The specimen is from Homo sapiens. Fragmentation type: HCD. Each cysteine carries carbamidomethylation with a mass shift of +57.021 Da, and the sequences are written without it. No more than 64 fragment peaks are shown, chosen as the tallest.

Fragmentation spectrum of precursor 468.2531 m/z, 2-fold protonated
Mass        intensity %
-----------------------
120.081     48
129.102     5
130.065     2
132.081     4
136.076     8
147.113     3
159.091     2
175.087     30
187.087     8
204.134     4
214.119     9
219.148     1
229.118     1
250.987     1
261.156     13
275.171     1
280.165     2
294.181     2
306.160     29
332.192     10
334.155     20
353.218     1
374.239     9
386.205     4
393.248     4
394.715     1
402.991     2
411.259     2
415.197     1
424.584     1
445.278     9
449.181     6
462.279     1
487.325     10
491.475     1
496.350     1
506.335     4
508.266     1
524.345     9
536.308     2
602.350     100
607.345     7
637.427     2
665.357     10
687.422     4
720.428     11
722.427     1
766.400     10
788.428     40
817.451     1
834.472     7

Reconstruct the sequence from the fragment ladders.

Precursor at m/z 468.2531 and 2+, hence neutral mass 934.492 Da.

In the y series, reading runs from the C-terminus and begins at water plus a proton (19.018):
y1 147.113: +128.095 = K
y2 204.134: +57.021 = G
y3 261.156: +57.022 = G
y4 374.239: +113.083 = L/I
y5 487.325: +113.086 = L/I
y6 602.350: +115.025 = D
y7 788.428: +186.078 = W
Mass difference, last y ion to MH+: 147.07 = F

Here is the b series, read from the N-terminus and starting from a proton (1.007):
b2 334.155: +333.148 = maybe F + W; order not shown
b3 449.181: +115.026 = D

The matching sequence is FWDLLGGK, which has a calculated mass of 934.491 Da. The mass differences alone cannot distinguish L from I.

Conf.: near certain
Peak assignments:
120.081  immonium F
129.102  y(1)-H2O
147.113  y(1)
159.091  immonium W
204.134  y(2)
229.118  int. DL
261.156  y(3)
306.160  a(2)
334.155  b(2)
374.239  y(4)
386.205  y(7)-NH3^2+
394.715  y(7)^2+
415.197  int. WDL
449.181  b(3)
487.325  y(5)
602.350  y(6)
788.428  y(7)